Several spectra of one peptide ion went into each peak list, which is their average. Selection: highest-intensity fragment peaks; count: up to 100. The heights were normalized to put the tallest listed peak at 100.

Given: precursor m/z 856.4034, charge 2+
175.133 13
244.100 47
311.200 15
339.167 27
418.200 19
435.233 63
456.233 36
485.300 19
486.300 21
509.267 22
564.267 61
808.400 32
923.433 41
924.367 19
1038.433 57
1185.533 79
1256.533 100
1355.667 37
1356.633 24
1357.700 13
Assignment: ENIVAFDDMIEPYR
How sure: firm, 99%
Modified residues: none
Molecular formula: C76H114N18O25S
Bonds covered: 9 of 13
Residues whose order the peaks leave open: E1-N2, M9-I10, P12-R14
Ions assigned: 244.100 b2, 339.167 b3-H2O, 418.200 y3-NH3, 435.233 y3, 456.233 b4, 509.267 b5-H2O, 564.267 y4, 808.400 y6, 923.433 y7, 1038.433 y8, 1185.533 y9, 1256.533 y10, 1355.667 y11, 1356.633 b12-H2O

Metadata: Taxonomy: Rattus norvegicus. The technique used to fragment the peptides was CID.